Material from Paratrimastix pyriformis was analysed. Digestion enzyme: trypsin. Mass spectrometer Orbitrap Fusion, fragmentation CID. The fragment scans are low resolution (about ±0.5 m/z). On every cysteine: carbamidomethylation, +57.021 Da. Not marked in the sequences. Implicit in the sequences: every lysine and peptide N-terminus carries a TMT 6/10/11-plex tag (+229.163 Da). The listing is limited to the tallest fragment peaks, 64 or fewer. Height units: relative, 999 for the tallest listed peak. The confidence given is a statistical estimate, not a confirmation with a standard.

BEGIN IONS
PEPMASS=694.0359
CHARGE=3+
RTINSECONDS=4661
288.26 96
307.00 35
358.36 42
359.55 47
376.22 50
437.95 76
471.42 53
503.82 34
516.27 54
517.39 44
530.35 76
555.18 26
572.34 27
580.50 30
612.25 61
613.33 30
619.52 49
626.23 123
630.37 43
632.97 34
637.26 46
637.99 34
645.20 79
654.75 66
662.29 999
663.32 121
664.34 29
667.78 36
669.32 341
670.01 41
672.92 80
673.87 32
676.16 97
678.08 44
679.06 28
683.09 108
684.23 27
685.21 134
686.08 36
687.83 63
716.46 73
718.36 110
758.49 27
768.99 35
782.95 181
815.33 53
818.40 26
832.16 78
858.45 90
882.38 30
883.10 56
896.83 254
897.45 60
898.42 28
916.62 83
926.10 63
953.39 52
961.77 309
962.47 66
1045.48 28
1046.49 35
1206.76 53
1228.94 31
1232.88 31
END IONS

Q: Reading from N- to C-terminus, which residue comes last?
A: Arginine [R].

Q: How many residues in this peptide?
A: Residue count: 14.

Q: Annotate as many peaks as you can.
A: 896.83 [b12 2+], 782.95 [b10 2+], 626.23 [b7 2+], 718.36 [b9 2+], 683.09 [b8 2+], 288.26 [y2], 716.46 [y6], 516.27 [y4], 1046.49 [y9]

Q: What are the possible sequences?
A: SKAECGCLAEVELR
Estimated confidence: 0.99

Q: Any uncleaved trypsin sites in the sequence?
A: After K2; 1 in total.